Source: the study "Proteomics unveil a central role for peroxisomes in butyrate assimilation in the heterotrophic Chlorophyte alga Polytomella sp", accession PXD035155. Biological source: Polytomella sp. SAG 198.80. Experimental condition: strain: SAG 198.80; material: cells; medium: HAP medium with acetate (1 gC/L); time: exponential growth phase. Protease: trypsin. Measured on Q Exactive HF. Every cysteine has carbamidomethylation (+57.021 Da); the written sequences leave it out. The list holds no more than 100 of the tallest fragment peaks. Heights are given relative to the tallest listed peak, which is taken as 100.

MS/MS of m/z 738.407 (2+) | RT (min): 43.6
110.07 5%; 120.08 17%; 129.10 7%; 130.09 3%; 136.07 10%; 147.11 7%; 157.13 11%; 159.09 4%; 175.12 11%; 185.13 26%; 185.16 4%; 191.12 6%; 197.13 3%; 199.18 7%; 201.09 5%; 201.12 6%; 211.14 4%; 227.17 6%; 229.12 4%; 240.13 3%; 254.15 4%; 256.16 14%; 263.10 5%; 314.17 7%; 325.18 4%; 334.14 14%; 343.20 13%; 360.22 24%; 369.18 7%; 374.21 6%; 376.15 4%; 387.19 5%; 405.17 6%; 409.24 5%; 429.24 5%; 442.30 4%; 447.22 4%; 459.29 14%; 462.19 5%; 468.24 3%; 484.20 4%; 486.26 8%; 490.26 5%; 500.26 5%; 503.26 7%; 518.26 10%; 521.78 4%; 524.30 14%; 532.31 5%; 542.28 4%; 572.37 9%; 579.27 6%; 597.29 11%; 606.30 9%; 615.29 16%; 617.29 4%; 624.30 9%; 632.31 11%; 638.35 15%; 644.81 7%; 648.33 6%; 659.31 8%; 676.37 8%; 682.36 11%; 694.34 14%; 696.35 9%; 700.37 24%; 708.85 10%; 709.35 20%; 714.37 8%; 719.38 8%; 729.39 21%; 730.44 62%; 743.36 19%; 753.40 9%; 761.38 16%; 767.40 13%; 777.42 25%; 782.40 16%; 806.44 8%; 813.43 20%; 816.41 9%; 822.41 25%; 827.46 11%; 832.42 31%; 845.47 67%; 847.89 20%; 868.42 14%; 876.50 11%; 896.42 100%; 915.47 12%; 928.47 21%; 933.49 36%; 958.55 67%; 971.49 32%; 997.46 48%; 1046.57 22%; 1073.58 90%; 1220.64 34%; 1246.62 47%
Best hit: IAAFDLDGTLVNVK
Certainty: 99%
Monoisotopic mass: 1474.8031 Da | Share of listed intensity explained: 35% | Bond coverage: 10 of 13 | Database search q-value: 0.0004 | Protein: Crossover junction endonuclease MUS81-like HHH domain-containing protein (PPAR00522_LOCUS4057, A0A7S0UTQ6)
Peak labels:
y1 147.11
y3 360.22
y4 459.29
y5 572.37
y7 730.44
y8 845.47
y9 958.55
y10 1073.58
y11 1220.64
b2 185.13
b3 256.16
b5 518.26
y1-H2O 129.10
y1-NH3 130.09
y3-NH3 343.20
y8-H2O 827.46
a2 157.13
a5 490.26
internal-AFD 334.14
internal-LDGT 387.19
internal-AAFD 405.17
internal-AFDL 447.22
imm F 120.08